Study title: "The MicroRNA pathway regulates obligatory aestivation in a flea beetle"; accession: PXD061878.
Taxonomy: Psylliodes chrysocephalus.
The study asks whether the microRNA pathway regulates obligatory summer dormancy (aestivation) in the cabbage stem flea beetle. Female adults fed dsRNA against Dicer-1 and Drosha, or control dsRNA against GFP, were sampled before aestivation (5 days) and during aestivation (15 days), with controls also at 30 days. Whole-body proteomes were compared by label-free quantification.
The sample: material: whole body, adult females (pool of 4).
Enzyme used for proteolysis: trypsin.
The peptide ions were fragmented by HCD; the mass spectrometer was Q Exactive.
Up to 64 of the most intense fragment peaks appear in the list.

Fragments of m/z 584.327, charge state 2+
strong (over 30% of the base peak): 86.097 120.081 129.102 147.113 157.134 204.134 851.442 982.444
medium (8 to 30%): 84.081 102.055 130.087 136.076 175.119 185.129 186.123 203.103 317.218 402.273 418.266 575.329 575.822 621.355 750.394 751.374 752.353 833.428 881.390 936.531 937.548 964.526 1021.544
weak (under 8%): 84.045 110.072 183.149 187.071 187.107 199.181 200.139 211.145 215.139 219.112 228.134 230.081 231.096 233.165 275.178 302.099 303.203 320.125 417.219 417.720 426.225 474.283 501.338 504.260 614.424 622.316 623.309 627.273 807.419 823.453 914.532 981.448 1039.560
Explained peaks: y1 (147.11), y2 (204.13), y3 (317.22), y4 (418.27), b4 (474.28), b5 (621.36), b6 (750.39), b7 (851.44), b7^2 (426.23), b8 (964.53), b9 (1021.54), y1-H2O (129.10), y1-NH3 (130.09), y2-H2O (186.12), y2-NH3 (187.11), b7-H2O (833.43), b7-H2O^2 (417.22), a8 (936.53), p-H2O^2 (575.33), p-NH3^2 (575.82), internal-ET-CO (203.10), internal-TL (215.14), internal-ET (231.10), imm E-H2O (84.05), imm K-NH3 (84.08), imm L/I (86.10), imm E (102.06), imm F (120.08)
Assignment: RLGFFETLGK (prob. 0.99)
Monoisotopic mass: 1166.6448 Da
Explained intensity: 63%
Source protein: PurE domain-containing protein (PSYICH_LOCUS7516, A0A9P0GA29)
Organism: Psylliodes chrysocephalus
Residues whose order the peaks leave open: R1-F4
Probable co-eluting peptide: TKHPILFGGGELVVVGK [z=3] - y3 (303.20), y4 (402.27), y5 (501.34), y6 (614.42), y10 (914.53)